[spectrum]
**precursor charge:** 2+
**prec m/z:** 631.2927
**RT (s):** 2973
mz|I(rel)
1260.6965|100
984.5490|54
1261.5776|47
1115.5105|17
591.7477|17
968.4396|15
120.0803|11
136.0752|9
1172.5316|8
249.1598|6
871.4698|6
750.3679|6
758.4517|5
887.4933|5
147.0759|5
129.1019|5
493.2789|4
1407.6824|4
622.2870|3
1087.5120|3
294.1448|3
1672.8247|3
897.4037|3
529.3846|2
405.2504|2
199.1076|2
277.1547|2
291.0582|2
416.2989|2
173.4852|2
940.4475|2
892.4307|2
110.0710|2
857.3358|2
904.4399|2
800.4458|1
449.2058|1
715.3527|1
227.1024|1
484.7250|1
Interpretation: KIYTEDM[+15.9949]AFGA
Est. probability: 99%
Other candidates: none in contention
Mods: oxidation on M7
Elemental formula: C56H84N12O19S
Theoretical neutral mass: 1260.5696 Da
Share of listed intensity explained: 38%
Cleavages seen: 6 of 10
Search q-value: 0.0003
Protein: Selenocysteine insertion sequence-binding protein 2 (SECISBP2, Q96T21)
Location: 63-73
Organism: Homo sapiens
Measured neutral mass: 1260.571 Da
Stretches of unproven order: K1-Y3, T4-D6
Identified fragments: 120.0803 F immonium, 136.0752 Y immonium, 147.0759 y2, 294.1448 y3, 405.2504 b3, 449.2058 b7 2+, 484.7250 b8 2+, 622.2870 p-H2O 2+, 750.3679 b6, 857.3358 y8, 897.4037 b7, 904.4399 b8-CH4SO, 940.4475 a8, 968.4396 b8, 1087.5120 a9, 1115.5105 b9, 1172.5316 b10, 1261.5776 p

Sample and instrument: Sample organism: Homo sapiens. Conditions of this sample: run type: fraction series; strain: SK-N-MC expressing HLA-A*02:01; material: cells; health: Ewing sarcoma; treatment: untreated; extract: HLA class I peptides (bb7.2 immunoprecipitation); fraction: 10. The samples were not digested with a protease. Spectrometer: Orbitrap Fusion.